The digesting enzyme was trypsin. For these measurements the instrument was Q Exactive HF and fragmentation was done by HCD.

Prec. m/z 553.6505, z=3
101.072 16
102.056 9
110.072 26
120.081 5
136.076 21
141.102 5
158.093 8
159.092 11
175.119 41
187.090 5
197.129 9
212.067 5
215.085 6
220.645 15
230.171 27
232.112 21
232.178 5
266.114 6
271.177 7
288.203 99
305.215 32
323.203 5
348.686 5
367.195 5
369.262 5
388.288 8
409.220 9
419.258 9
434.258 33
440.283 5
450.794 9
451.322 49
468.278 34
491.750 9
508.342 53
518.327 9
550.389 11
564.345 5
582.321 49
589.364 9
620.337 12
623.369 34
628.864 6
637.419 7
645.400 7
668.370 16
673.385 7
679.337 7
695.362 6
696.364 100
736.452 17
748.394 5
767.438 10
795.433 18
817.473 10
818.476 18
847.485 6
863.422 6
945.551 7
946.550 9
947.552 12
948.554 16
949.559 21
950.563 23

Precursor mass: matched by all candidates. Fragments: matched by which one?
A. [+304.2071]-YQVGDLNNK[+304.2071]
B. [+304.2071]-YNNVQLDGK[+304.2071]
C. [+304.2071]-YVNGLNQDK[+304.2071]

B, namely [+304.2071]-YNNVQLDGK[+304.2071].

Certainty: 99%
Labelled peaks: [(101.07, "Imm-Q"), (136.08, "Imm-Y"), (305.22, "tag ion"), (440.28, "a1"), (451.32, "y1"), (468.28, "b1"), (508.34, "y2"), (582.32, "b2"), (623.37, "y3"), (668.37, "a3"), (679.34, "b3-17"), (696.36, "b3"), (736.45, "y4"), (767.44, "a4"), (795.43, "b4"), (847.49, "y5-17"), (946.55, "y6-17")]